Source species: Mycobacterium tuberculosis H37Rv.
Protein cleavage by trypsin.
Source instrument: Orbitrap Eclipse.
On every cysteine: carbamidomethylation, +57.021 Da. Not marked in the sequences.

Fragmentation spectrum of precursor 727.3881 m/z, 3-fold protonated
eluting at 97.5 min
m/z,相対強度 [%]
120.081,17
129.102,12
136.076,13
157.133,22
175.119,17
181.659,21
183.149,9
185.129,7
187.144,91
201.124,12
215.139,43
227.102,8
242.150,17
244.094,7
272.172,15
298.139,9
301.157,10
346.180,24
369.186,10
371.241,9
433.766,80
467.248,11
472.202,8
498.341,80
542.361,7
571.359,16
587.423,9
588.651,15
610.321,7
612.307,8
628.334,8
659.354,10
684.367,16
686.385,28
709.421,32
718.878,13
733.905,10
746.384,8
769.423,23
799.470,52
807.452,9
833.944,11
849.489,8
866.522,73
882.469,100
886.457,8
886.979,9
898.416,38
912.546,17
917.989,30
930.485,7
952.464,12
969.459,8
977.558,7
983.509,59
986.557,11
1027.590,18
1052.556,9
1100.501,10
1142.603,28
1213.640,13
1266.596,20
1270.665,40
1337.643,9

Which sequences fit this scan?
TIMAPEAVGESLDPRDPLLR
P(correct): 99%

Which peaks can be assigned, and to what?
882.469: y16(2+)
187.144: a2
498.341: y4
433.766: y7(2+)
866.522: y7
983.509: y18(2+)
215.139: b2
917.989: y17(2+)
346.180: b3
769.423: y14(2+)
175.119: y1
684.367: y12(2+)
201.124: int SL
833.944: y15(2+)
733.905: y13(2+)
369.186: int DPR
298.139: int APE
849.489: y7-NH3
227.102: int PE
Another precursor seems to contribute: ALGADDIIDTVVPR [z=2] - b2 185.129, b3 242.150, y2 272.172, y3 371.241, y5 571.359, y6 686.385, y7 799.470, y10 1142.603, y11 1213.640, y12 1270.665